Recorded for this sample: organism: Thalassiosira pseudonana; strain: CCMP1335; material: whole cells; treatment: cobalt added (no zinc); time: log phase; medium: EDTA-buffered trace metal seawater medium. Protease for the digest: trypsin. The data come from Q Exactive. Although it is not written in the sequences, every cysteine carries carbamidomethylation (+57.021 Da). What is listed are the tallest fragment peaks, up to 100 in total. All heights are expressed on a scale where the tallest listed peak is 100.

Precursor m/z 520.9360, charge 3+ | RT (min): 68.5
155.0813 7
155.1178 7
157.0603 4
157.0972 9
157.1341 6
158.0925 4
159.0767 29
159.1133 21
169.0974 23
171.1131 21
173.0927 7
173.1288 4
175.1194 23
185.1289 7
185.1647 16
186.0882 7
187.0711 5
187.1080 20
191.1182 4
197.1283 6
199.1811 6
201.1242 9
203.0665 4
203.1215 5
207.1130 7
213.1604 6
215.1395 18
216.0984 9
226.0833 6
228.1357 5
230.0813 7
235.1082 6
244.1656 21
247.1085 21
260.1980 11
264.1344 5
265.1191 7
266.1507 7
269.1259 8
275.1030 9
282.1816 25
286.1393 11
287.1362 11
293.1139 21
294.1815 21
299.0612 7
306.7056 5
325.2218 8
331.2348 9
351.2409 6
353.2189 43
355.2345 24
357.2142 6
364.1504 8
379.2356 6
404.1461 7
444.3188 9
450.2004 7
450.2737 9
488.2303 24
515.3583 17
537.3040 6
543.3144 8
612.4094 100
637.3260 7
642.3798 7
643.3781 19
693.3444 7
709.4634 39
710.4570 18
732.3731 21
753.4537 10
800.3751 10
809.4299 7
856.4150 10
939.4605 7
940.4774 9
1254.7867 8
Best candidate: ASQYEADSPPALALK [almost certain, 99%]
Mods: none | Chemical formula: C69H109N17O24 | Intensity explained: 37% | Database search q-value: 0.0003 | Measured neutral mass: 1559.786 Da | Order not shown by the fragments: A1-S2, E5-S8, L14-K15
Fragment annotation:
| m/z | ion |
|---|---|
| 260.1980 | y2 |
| 331.2348 | y3 |
| 444.3188 | y4 |
| 515.3583 | y5 |
| 612.4094 | y6 |
| 306.7056 | y6++ |
| 709.4634 | y7 |
| 355.2345 | y7++ |
| 159.0767 | b2 |
| 287.1362 | b3 |
| 450.2004 | b4 |
| 269.1259 | b3-H2O |
| 266.1507 | internal-PPA |
| 282.1816 | internal-PAL |
| 353.2189 | internal-PALA |
| 364.1504 | internal-YEA |
| 379.2356 | internal-PPAL |
| 450.2737 | internal-PPALA |